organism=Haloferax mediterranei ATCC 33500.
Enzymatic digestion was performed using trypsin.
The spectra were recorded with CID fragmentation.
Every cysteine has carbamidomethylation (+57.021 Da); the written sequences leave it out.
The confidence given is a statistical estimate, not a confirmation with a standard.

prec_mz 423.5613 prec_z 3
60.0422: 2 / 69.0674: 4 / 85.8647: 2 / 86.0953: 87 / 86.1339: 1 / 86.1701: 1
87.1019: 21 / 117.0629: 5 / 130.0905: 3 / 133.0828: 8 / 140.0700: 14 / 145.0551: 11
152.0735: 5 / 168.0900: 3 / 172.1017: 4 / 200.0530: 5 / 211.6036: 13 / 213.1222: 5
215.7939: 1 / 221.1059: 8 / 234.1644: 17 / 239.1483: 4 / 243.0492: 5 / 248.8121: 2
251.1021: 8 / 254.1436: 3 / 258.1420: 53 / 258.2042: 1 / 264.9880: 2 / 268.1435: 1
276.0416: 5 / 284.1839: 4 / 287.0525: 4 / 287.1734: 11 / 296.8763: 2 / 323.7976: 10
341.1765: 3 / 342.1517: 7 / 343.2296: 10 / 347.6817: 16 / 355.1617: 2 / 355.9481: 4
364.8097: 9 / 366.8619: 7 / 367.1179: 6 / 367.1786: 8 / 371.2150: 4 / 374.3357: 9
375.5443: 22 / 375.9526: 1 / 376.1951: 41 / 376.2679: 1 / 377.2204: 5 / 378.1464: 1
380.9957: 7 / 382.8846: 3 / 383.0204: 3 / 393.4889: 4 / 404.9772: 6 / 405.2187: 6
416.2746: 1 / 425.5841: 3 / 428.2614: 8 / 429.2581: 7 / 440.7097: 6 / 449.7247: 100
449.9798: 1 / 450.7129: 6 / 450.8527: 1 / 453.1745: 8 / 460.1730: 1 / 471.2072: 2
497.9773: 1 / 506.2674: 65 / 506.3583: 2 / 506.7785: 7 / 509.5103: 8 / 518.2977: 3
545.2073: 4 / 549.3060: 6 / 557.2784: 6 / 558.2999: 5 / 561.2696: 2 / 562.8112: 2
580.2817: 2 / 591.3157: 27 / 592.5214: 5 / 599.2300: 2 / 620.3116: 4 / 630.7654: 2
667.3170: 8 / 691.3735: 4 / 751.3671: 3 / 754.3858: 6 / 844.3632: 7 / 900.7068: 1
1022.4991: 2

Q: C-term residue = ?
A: It is arginine (R).

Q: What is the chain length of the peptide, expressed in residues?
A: Number of residues: 12.

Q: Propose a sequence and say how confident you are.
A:
1) SGLIFGHEPVGR (prob. 0.99)

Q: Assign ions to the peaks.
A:
L/I immonium: 86.0953
a2: 117.0629
b3: 258.1420
internal FGH: 342.1517
y6^2+: 347.6817
y10^3+: 375.5443
y7^2+: 376.1951
y4: 428.2614
y8^2+: 449.7247
y9^2+: 506.2674
b5: 518.2977
y10^2+: 562.8112
y11^2+: 591.3157
y7: 751.3671